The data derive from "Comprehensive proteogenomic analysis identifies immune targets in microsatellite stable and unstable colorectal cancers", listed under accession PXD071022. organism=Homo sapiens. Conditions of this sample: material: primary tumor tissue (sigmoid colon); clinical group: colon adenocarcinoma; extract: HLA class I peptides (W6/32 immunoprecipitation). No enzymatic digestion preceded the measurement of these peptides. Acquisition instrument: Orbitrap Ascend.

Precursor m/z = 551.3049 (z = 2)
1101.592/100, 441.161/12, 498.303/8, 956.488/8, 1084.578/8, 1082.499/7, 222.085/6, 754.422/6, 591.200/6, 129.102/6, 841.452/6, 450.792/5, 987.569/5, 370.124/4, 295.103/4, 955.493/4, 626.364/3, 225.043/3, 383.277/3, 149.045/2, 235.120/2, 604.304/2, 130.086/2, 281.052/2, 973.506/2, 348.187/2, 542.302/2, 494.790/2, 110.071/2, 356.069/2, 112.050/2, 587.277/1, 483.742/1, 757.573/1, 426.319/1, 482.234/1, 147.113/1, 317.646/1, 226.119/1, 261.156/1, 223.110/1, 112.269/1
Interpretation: RLIDQQSNK
Confidence: very high
Calculated monoisotopic mass: 1100.5938 Da
Cleavages seen: 6 of 8
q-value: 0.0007
From protein: SWI/SNF-related matrix-associated actin-dependent regulator of chromatin subfamily A member 1 (SMARCA1, P28370)
Species: Homo sapiens
Measured neutral mass: 1100.595 Da
Matched peaks:
147.113: y1
261.156: y2
348.187: y3
604.304: y5
383.277: b3
498.303: b4
626.364: b5
754.422: b6
841.452: b7
955.493: b8
129.102: y1-18
130.086: y1-17
587.277: y5-17
542.302: p-18(2+)